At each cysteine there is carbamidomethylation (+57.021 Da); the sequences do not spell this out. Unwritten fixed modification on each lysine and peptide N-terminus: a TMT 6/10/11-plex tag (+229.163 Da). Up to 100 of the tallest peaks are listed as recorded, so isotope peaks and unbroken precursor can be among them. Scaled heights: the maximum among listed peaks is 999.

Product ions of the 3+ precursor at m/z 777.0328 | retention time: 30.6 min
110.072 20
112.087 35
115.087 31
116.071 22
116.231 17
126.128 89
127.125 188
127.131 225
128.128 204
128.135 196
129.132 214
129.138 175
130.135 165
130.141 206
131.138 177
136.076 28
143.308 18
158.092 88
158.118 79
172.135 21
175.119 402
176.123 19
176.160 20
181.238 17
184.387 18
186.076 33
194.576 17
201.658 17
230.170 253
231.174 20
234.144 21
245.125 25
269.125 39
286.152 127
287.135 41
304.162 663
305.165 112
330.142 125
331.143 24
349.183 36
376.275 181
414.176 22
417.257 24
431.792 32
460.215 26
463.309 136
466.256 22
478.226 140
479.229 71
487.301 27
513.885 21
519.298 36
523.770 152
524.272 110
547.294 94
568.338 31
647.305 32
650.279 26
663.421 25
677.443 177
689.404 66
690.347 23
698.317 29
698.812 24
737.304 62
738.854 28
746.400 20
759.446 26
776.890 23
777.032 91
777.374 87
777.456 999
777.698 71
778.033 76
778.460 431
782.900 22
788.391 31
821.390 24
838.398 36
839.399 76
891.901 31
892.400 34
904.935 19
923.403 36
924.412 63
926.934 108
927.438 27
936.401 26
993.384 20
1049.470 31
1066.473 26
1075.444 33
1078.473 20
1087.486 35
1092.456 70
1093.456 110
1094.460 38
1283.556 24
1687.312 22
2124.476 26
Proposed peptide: TSELRDDSCISVSGDESSR - 0.99
Modified residues: only the fixed ones | Chemical formula: C88[13C]4H154N27[15N]O40S | Calculated monoisotopic mass: 2328.0702 Da | Bond coverage: 10 of 18 | Observed mass: 2328.077 Da
Fragment matches:
mz,ion
112.087,imm R-NH3
126.128,reporter
127.125,reporter
127.131,reporter
128.128,reporter
128.135,reporter
129.132,reporter
129.138,reporter
130.135,reporter
130.141,reporter
131.138,reporter
158.092,y1-NH3+
175.119,y1+
176.123,y1+ iso1
230.170,whole tag
231.174,whole tag iso1
245.125,y2-NH3+
349.183,y3+
460.215,y4-H2O+
466.256,b6++
478.226,y4+
479.229,y4+ iso1
519.298,a3+
523.770,b7++
524.272,b7++ iso1
547.294,b3+
647.305,b9++
650.279,y6+
737.304,y7+
738.854,b11-NH3++
777.032,parent+++
891.901,y16++
892.400,y16++ iso1
923.403,y9+
1283.556,y12+

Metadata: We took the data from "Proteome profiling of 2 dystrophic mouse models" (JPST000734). Biological source: Mus musculus. The sample: strain: C57BL/6 background; material: tibialis anterior muscle; health: mixed: healthy and Duchenne muscular dystrophy models; multiplexed genotypes: wild type, mdx, mdx52 (3 mice each); fraction: IEF fraction 14. Proteolysis was carried out with trypsin. The measurements used Q Exactive as the mass spectrometer and HCD for fragmentation.